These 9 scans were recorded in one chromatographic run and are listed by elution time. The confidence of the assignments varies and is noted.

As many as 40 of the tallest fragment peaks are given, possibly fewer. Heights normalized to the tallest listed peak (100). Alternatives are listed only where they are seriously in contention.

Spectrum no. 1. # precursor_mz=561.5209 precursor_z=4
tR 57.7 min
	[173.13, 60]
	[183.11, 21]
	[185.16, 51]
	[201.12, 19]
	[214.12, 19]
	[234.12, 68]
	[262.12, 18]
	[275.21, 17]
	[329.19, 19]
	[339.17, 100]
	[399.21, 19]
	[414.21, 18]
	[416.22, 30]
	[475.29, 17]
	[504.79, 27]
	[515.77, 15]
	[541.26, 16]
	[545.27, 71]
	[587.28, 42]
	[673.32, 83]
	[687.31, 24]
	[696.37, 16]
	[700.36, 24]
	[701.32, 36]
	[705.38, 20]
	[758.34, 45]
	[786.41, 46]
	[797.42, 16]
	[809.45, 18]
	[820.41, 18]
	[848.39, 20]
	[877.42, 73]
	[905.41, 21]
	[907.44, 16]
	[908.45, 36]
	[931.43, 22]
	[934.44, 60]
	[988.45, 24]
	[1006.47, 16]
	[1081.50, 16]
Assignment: LYHSEAFTVNFGD[Carbamidomethyl]TEEAKK
Estimated confidence: 40%
Lower-ranked matches: LYHSE[Carbamidomethyl]AFTVNFGDTEEAKK (confidence 25%); none of these (confidence 35%)
Assignments (first sequence): 275.21 -> y2; 414.21 -> b3; 475.29 -> y4; 541.26 -> y9++; 673.32 -> a6; 701.32 -> b6; 705.38 -> y6; 848.39 -> b7; 877.42 -> y7; 931.43 -> b8-H2O; 934.44 -> y8; 1081.50 -> y9

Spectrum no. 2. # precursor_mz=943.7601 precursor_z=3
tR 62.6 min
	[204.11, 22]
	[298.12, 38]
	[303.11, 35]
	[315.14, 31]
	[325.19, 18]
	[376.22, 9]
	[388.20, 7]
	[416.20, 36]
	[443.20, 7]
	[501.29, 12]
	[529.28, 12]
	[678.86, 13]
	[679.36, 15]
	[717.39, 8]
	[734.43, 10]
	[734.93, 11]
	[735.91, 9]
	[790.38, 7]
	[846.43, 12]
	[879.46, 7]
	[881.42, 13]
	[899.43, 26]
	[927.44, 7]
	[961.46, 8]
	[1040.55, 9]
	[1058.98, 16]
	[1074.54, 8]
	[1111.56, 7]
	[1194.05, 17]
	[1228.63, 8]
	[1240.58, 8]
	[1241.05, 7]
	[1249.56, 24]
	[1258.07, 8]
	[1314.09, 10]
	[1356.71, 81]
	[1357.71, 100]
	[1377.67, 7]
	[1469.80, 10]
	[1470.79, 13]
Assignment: WQQGNVFS[Formyl]C[Carbamidomethyl]SVMHEALHNHYTQK
Estimated confidence: 20%
Lower-ranked matches: WQQGNVFSC[Carbamidomethyl]S[Formyl]VMHEALHNHYTQK (confidence 20%); none of these (confidence 60%)
Assignments (first sequence): 298.12 -> b2-NH3; 315.14 -> b2; 376.22 -> y3; 443.20 -> b3; 790.38 -> y6; 927.44 -> y7; 1040.55 -> y8; 1058.98 -> y17++; 1111.56 -> y9; 1194.05 -> y20++; 1249.56 -> y21-NH3++; 1258.07 -> y21++; 1377.67 -> y11

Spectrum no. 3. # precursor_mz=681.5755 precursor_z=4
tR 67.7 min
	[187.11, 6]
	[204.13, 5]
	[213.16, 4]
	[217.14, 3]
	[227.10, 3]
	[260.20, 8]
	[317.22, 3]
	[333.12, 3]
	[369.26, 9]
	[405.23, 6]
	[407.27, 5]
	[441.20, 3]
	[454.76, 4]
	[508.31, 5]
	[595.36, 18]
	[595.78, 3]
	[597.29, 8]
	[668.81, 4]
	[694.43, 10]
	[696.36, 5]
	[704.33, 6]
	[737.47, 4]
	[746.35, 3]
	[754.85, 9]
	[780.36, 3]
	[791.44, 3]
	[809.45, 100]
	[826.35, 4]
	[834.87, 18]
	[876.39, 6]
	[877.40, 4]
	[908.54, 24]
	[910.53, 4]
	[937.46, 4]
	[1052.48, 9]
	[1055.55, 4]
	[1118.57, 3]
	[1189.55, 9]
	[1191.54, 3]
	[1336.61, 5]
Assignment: LVRPEVDVM[Oxidation]C[Carbamidomethyl]TAFHDNE[Carbamidomethyl]ETFLK
Estimated confidence: 35%
Lower-ranked matches: LVRPEVDVM[Oxidation]C[Carbamidomethyl]TAFHDNEE[Carbamidomethyl]TFLK (confidence 35%); none of these (confidence 30%)
Assignments (first sequence): 204.13 -> y3++; 213.16 -> b2; 227.10 -> int. PE; 260.20 -> y2; 333.12 -> int. C[Carbamidomethyl]TA; 369.26 -> b3; 405.23 -> b7++; 407.27 -> y3; 441.20 -> int. PEVD; 454.76 -> b8++; 508.31 -> y4; 595.36 -> b5; 668.81 -> y10++; 694.43 -> b6; 704.33 -> y11++; 754.85 -> y12++; 791.44 -> b7-H2O; 809.45 -> b7; 826.35 -> y13-NH3++; 834.87 -> y13++; 937.46 -> y7; 1052.48 -> y8; 1055.55 -> b9; 1189.55 -> y9; 1336.61 -> y10

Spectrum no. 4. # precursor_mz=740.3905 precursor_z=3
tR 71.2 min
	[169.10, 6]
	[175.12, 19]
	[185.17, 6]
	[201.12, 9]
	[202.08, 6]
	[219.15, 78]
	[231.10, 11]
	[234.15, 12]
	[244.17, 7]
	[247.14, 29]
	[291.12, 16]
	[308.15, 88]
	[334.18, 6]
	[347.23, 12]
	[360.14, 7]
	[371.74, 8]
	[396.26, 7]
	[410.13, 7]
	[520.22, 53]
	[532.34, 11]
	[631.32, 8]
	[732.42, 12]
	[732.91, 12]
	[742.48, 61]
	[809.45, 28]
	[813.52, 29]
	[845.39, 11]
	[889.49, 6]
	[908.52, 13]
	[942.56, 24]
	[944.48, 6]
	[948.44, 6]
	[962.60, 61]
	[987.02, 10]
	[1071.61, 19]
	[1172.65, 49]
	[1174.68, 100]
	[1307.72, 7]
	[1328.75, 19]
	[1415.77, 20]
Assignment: VFSNGADLSGVTEEAPLK[Carbamidomethyl]LSK
Estimated confidence: 90%
Assignments: 169.10 -> int. AP; 201.12 -> int. LS; 202.08 -> int. SN; 219.15 -> a2; 234.15 -> y2; 247.14 -> b2; 334.18 -> b3; 347.23 -> y3; 360.14 -> int. TEE; 371.74 -> y6++; 396.26 -> int. PLK[Carbamidomethyl]; 532.34 -> y4; 742.48 -> y6; 813.52 -> y7; 942.56 -> y8; 948.44 -> b10; 987.02 -> y19++; 1071.61 -> y9; 1172.65 -> y10; 1328.75 -> y12; 1415.77 -> y13

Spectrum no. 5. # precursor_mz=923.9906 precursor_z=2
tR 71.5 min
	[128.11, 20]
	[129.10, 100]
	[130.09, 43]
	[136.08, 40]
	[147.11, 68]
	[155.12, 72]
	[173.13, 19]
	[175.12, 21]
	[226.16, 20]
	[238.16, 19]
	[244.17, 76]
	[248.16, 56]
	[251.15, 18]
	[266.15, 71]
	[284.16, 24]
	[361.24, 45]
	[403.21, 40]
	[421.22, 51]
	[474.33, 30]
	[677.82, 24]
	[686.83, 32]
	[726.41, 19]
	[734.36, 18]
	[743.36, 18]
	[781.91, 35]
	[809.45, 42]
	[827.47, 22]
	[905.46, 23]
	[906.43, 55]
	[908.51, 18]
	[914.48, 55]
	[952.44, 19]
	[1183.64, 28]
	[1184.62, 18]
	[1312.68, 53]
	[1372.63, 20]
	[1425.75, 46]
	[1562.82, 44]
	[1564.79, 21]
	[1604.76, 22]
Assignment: [Carbamyl]-LQHLENELTHDIITK
Estimated confidence: 85%
Lower-ranked matches: none of these (confidence 15%)
Assignments: 129.10 -> a1; 130.09 -> y1-NH3; 147.11 -> y1; 248.16 -> y2; 251.15 -> int. HL; 361.24 -> y3; 474.33 -> y4; 726.41 -> y6; 781.91 -> y13++; 809.45 -> y7-H2O; 827.47 -> y7; 1183.64 -> y10; 1312.68 -> y11; 1425.75 -> y12; 1562.82 -> y13

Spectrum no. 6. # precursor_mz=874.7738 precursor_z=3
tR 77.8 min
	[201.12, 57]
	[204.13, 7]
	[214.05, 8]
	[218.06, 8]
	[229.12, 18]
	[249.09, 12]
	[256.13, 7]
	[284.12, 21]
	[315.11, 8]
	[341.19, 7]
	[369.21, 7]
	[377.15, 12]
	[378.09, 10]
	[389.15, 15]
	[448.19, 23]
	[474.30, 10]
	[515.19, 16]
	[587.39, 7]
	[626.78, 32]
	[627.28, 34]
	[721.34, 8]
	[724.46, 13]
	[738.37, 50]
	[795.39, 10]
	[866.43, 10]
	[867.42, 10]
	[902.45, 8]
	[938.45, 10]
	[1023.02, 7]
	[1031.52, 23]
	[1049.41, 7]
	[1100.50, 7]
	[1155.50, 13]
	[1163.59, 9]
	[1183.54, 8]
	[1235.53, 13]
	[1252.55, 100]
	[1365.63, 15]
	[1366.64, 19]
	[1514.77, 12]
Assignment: TM[Oxidation]QALPYSTVGNS[Formyl]NNYLHLSVLR
Estimated confidence: 35%
Lower-ranked matches: none of these (confidence 65%)
Assignments: 249.09 -> b2; 377.15 -> b3; 448.19 -> b4; 474.30 -> y4; 587.39 -> y5; 1023.02 -> y18-NH3++; 1031.52 -> y18++; 1514.77 -> y13

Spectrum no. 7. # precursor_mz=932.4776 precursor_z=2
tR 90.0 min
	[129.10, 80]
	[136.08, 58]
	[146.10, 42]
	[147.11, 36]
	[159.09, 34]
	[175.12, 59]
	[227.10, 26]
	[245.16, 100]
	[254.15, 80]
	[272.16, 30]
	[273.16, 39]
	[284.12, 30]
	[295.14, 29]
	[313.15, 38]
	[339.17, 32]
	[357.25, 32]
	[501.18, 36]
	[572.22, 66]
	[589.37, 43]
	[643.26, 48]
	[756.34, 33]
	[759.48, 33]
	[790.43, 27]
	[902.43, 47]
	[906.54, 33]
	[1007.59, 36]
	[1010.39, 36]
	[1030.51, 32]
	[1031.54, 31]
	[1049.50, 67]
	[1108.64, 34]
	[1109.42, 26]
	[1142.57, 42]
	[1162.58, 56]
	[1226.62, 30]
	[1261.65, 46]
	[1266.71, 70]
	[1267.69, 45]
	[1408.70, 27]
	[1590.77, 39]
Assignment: [Formyl]-QEPSQGTTTFAVTSILR
Estimated confidence: 25%
Lower-ranked matches: QEPS[Formyl]QGTTTFAVTSILR (confidence 15%); none of these (confidence 60%)
Assignments (first sequence): 175.12 -> y1; 589.37 -> y5; 759.48 -> y7; 906.54 -> y8; 1007.59 -> y9; 1108.64 -> y10; 1266.71 -> y12

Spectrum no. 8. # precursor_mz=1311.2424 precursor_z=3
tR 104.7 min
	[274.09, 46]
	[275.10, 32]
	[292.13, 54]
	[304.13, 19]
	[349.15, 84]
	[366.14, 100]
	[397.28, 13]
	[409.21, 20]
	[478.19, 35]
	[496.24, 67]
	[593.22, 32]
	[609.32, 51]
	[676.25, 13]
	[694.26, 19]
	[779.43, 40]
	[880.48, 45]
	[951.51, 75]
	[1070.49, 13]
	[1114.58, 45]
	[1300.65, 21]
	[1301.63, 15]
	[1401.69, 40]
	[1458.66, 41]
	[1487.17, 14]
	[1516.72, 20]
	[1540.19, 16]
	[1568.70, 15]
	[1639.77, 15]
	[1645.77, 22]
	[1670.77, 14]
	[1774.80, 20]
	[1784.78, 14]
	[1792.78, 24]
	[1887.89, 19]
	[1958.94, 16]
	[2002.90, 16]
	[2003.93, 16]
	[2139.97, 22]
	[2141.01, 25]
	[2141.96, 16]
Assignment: YQE[Carbamidomethyl]DTC[Carbamidomethyl]YGDAGSAFAVHDLEEDTWYATGILSFDK
Estimated confidence: 55%
Lower-ranked matches: [Carbamidomethyl]-YQEDTC[Carbamidomethyl]YGDAGSAFAVHDLEEDTWYATGILSFDK (confidence 10%); YQED[Carbamidomethyl]TC[Carbamidomethyl]YGDAGSAFAVHDLEEDTWYATGILSFDK (confidence 5%); none of these (confidence 30%)
Assignments (first sequence): 275.10 -> b2-NH3; 292.13 -> b2; 409.21 -> y3; 478.19 -> b3; 496.24 -> y4; 593.22 -> b4; 609.32 -> y5; 676.25 -> b5-H2O; 694.26 -> b5; 779.43 -> y7; 880.48 -> y8; 951.51 -> y9; 1070.49 -> y18++; 1114.58 -> y10; 1300.65 -> y11; 1401.69 -> y12; 1516.72 -> y13; 1645.77 -> y14; 1774.80 -> y15; 1887.89 -> y16; 2002.90 -> y17; 2139.97 -> y18

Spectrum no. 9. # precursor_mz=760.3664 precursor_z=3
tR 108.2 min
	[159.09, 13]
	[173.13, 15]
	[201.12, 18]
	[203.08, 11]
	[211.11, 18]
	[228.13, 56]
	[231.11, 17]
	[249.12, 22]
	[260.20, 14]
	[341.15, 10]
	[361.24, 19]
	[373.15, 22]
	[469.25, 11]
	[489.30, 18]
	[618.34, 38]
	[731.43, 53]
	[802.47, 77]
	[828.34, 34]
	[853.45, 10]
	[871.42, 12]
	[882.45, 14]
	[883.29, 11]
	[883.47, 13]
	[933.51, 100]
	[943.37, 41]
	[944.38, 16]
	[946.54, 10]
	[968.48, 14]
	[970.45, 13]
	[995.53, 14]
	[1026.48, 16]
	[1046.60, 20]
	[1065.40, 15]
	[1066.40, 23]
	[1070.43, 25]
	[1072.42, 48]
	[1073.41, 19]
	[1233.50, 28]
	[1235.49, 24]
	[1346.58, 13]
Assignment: VQLSNDFDEYIMAIEQTIK + a sodium ion in place of a proton (+21.982 Da) (site open)
Estimated confidence: 90%
Assignments: 173.13 -> int. LS-CO; 201.12 -> int. LS; 203.08 -> int. MA; 211.11 -> b2-NH3; 228.13 -> b2; 260.20 -> y2; 361.24 -> y3; 489.30 -> y4; 618.34 -> y5; 731.43 -> y6; 802.47 -> y7; 933.51 -> y8; 1026.48 -> y17++; 1046.60 -> y9; 1070.43 -> b9; 1233.50 -> b10; 1346.58 -> b11

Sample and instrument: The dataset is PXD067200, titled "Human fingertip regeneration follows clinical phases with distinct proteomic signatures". organism=Homo sapiens. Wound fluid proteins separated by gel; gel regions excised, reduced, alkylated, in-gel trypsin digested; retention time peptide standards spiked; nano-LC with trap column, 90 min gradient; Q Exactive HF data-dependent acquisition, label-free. Sample conditions: material: wound fluid; clinical group: fingertip amputation wound; treatment: silicone finger cap. The peptides result from digestion with trypsin. Spectrometer: Q Exactive HF.